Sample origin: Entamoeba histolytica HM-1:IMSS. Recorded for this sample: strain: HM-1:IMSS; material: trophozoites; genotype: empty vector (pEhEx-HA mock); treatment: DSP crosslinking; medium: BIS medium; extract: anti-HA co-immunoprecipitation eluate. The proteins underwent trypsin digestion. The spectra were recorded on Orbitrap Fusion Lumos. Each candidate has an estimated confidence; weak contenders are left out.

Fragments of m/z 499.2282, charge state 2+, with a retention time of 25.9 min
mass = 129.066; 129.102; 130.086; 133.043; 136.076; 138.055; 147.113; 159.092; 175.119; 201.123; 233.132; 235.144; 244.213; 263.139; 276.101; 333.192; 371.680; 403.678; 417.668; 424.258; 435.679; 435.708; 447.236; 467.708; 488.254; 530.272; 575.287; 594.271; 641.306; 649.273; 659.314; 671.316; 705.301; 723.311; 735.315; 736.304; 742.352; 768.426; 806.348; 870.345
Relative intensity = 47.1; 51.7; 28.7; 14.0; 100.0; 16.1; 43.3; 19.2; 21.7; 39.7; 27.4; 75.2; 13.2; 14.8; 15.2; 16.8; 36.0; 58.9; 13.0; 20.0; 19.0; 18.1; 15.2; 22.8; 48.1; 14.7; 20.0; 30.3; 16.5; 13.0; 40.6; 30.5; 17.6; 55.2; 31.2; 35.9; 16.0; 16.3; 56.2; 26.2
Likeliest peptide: YVC[+57.0215]SPPM[+15.9949]K
Reliability: near certain
Molecular formula: C43H68N10O13S2
Monoisotopic mass: 996.4409 Da
Error: +1.0 ppm
Explained intensity: 39%
Backbone bonds with an ion: 4 of 7
Protein: dihydropyrimidinase (EHI_024420, C4M0I4)
Residues: 282-289
Species: Entamoeba histolytica
Observed mass: 996.442 Da
Peak annotations:
- y1-H2O, 129.102
- y1-NH3, 130.086
- immonium C(cam), 133.043
- immonium Y, 136.076
- y1, 147.113
- a2, 235.144
- b2, 263.139
- y4-CH4SO, 424.258
- y4, 488.254
- y5, 575.287
- y6-CH4SO, 671.316
- y6, 735.315
Probably co-isolated: GAM[+15.9949]EM[+15.9949]NWK [z=2] - b2 129.066, b3 276.101, y2 333.192, y3 447.236, y4 594.271, y5 723.311, y6 870.345